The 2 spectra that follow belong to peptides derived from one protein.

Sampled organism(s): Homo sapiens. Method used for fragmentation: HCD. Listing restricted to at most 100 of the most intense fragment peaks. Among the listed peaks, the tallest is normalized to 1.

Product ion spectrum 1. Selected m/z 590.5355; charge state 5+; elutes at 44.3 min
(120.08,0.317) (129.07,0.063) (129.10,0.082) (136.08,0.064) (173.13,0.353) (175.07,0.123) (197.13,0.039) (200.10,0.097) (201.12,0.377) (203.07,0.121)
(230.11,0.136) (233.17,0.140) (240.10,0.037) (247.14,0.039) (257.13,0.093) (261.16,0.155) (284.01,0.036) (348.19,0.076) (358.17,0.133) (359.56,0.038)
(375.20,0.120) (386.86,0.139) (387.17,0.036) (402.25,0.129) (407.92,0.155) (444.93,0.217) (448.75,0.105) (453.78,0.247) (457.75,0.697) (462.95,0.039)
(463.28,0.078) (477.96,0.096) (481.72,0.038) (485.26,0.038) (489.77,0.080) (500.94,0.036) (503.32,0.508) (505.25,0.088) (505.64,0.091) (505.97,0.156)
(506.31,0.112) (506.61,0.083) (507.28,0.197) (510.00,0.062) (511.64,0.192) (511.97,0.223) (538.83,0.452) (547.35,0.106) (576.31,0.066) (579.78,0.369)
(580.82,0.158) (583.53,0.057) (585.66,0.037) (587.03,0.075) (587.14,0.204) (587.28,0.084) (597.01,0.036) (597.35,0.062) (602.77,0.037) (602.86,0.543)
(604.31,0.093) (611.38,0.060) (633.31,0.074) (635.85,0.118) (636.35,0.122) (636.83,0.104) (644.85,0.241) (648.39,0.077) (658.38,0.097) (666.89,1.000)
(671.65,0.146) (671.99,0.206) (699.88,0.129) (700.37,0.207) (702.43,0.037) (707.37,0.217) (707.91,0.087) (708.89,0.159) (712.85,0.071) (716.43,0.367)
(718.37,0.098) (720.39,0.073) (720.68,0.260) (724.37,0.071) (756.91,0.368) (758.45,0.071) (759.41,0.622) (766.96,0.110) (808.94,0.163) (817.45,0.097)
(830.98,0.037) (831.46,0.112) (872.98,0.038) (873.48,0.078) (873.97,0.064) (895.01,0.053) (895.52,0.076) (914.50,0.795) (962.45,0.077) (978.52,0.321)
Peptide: KPRPVSQLVAQQVTQQFVPPTQSKKE
Confidence: 99%
Annotated peaks: 120.08 [immonium F]; 173.13 [internal VT-28]; 197.13 [internal PV]; 200.10 [internal AQ]; 201.12 [internal VT]; 230.11 [internal TQ]; 247.14 [internal FV]; 257.13 [internal QQ]; 358.17 [internal TQQ]; 359.56 [b10^3]; 375.20 [internal QFV]; 402.25 [b11^3]; 444.93 [b12^3]; 448.75 [y8-18^2]; 453.78 [b8^2]; 457.75 [y8^2]; 477.96 [b13^3]; 503.32 [b9^2]; 506.61 [y13^3]; 507.28 [y9^2]; 511.64 [b14^3]; 511.97 [b14^3 isotope]; 538.83 [b10^2]; 580.82 [y10^2]; 587.14 [parent-17^5]; 597.01 [b16^3]; 597.35 [b16^3 isotope]; 602.86 [b11^2]; 635.85 [y11-18^2]; 636.35 [y11-17^2]; 644.85 [y11^2]; 648.39 [b6-17]; 658.38 [b12-17^2]; 666.89 [b12^2]; 699.88 [y12-18^2]; 700.37 [y12-17^2]; 707.91 [b13-17^2]; 708.89 [y12^2]; 716.43 [b13^2]; 720.39 [y6]; 758.45 [b14-17^2]; 759.41 [y13^2]; 766.96 [b14^2]; 808.94 [y14^2]; 817.45 [y7]; 830.98 [b15^2]; 872.98 [y15^2]; 873.48 [y15^2 isotope]; 895.01 [b16^2]; 895.52 [b16^2 isotope]; 914.50 [y8]

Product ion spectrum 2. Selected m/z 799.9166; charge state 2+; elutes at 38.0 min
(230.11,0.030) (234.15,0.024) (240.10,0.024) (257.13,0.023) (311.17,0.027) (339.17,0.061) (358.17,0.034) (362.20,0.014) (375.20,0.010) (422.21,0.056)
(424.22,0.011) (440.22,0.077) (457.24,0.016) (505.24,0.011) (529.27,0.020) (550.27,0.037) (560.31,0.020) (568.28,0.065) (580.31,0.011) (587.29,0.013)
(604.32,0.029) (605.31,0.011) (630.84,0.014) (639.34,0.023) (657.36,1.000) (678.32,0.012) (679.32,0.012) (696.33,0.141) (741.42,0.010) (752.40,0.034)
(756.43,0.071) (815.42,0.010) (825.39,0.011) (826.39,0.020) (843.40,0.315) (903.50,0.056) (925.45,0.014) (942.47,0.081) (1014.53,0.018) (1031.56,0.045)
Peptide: (pyro)-QQVTQQFVPPTQSK
Confidence: 99%
Annotated peaks: 230.11 [internal TQ]; 234.15 [y2]; 240.10 [b2]; 257.13 [internal QQ]; 311.17 [a3]; 339.17 [b3]; 358.17 [internal TQQ]; 362.20 [y3]; 375.20 [internal QFV]; 422.21 [b4-18]; 424.22 [internal PPTQ]; 440.22 [b4]; 457.24 [internal QVTQ]; 505.24 [internal TQQF]; 550.27 [b5-18]; 560.31 [y5]; 568.28 [b5]; 580.31 [y10^2]; 630.84 [y11^2]; 639.34 [y6-18]; 657.36 [y6]; 678.32 [b6-18]; 696.33 [b6]; 756.43 [y7]; 825.39 [b7-18]; 843.40 [b7]; 903.50 [y8]; 925.45 [b8-17]; 942.47 [b8]; 1014.53 [y9-17]; 1031.56 [y9]

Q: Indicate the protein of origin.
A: YY1-associated factor 2 (YAF2, Q8IY57).

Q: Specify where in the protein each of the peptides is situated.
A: KPRPVSQLVAQQVTQQFVPPTQSKKE (52-77), QQVTQQFVPPTQSK (62-75).

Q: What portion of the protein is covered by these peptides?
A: They cover 14% of the protein, 26 of its 180 residues.